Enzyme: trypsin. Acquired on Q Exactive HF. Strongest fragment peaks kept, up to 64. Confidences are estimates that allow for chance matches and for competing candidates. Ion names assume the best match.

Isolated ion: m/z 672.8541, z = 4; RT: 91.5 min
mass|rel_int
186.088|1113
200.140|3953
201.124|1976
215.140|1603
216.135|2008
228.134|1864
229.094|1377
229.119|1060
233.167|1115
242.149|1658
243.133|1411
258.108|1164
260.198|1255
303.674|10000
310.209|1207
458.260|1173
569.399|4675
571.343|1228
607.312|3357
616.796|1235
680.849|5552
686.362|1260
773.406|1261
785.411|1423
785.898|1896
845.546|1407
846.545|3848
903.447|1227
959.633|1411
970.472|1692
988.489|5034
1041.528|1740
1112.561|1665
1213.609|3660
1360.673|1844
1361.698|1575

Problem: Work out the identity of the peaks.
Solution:
- y2, 260.20
- y8, 1041.53
- y9, 1112.56
- y10, 1213.61
- y10++, 607.31
- y11, 1360.67
- y11++, 680.85
- b2, 216.14
- b4, 458.26
- b5, 571.34
- b6, 686.36
- b7, 773.41
- b9, 988.49
- y13-H2O++, 785.41
- y13-NH3++, 785.90
- b9-H2O, 970.47
- AN internal, 186.09
- QV-CO internal, 200.14
- SI internal, 201.12
- EL-CO internal, 215.14
- QV internal, 228.13
- NN internal, 229.09
- LD internal, 229.12
- IQ internal, 242.15
- EL internal, 243.13

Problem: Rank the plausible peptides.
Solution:
  SKELLDSQSIQVFTANNFKDYIK: 0.99

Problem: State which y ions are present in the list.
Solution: y2, y8, y9, y10 and y11.